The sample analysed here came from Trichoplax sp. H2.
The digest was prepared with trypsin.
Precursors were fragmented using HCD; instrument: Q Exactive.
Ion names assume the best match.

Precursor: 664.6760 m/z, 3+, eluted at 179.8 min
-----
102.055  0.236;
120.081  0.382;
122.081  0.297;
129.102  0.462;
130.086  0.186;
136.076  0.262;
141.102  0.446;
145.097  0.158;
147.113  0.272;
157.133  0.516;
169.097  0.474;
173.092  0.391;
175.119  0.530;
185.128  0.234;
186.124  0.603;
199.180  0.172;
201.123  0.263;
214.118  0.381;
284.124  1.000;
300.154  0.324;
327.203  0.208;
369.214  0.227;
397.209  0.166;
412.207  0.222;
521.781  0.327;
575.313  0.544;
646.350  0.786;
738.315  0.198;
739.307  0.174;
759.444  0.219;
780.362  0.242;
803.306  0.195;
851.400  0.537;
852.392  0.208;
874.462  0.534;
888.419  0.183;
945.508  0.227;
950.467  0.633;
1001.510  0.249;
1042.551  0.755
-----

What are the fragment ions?
175.119: y(1); 575.313: y(5); 646.350: y(6); 874.462: y(8); 945.508: y(9); 1042.551: y(10); 521.781: y(10)^2; 173.092: b(2); 738.315: b(7); 851.400: b(8); 950.467: b(9); 145.097: a(2); 141.102: PA-CO internal; 157.133: IA-CO internal; 169.097: PA internal; 185.128: IA internal; 284.124: PAD internal; 300.154: ADI internal; 397.209: PADI internal; 102.055: imm. E

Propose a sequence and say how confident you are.
ATNGEHQLVPADIASEAIR 99%

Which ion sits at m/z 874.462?
At m/z 874.462: y(8), corresponding to the last 8 residues (DIASEAIR), charge 1+.

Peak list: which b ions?
b2, b7, b8 and b9.

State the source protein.
Proteasome subunit alpha type (TRIADDRAFT_63422, B3SAI5, Trichoplax adhaerens), residues 220 to 238.